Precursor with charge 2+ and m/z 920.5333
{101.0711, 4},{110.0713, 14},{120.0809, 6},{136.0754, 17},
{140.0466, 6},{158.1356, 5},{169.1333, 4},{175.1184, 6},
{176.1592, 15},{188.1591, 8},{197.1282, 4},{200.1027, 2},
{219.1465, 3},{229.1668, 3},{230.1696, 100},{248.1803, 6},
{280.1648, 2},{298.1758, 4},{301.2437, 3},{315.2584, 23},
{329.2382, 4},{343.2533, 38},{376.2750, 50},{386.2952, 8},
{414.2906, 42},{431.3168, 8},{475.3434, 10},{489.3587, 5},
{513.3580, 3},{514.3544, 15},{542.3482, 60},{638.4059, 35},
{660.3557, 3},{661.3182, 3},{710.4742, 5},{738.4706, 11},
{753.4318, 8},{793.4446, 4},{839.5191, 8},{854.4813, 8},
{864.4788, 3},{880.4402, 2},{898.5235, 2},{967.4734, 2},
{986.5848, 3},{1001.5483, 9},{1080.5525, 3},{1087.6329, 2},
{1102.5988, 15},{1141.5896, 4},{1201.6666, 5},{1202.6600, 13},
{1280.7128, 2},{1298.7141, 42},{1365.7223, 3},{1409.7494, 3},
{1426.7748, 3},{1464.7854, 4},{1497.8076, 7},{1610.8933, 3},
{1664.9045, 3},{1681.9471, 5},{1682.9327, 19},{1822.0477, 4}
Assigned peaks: y1 = 376.2750; y2 = 475.3434; y3 = 638.4059; y4 = 753.4318; y5 = 854.4813; y6 = 1001.5483; y7 = 1102.5988; y8 = 1201.6666; y9 = 1298.7141; y10 = 1426.7748; y11 = 1497.8076; b1 = 343.2533; b2 = 414.2906; b3 = 542.3482; b5 = 738.4706; b6 = 839.5191; b7 = 986.5848; b8 = 1087.6329; b9 = 1202.6600; b10 = 1365.7223; b11 = 1464.7854; y9-H2O = 1280.7128; y10-NH3 = 1409.7494; a1 = 315.2584; a2 = 386.2952; a3 = 514.3544; a5 = 710.4742; int. PV-CO = 169.1333; int. PV = 197.1282; int. AQ = 200.1027; int. PVT-H2O = 280.1648; int. PVT = 298.1758; int. PVTFTD = 661.3182; immonium Q = 101.0711; immonium F = 120.0809; immonium Y = 136.0754; cleaved tag = 230.1696
Best candidate: [+229.1629]-LAQPVTFTDYVK[+229.1629]
How sure: 99%
Not ruled out: none
Molecular formula: C81[13C]8H140N16[15N]2O23 | Calculated monoisotopic mass: 1839.0548 Da | Explained intensity: 80% | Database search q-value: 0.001 | Organism: Nematostella vectensis | Neutral mass: 1839.052 Da | Residues the ladder does not order: none

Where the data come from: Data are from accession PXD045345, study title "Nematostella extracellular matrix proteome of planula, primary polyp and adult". This one is from Nematostella vectensis. Sample conditions: material: decellularized mesoglea (extracellular matrix). Proteolysis: trypsin. The peptides were measured on Q Exactive.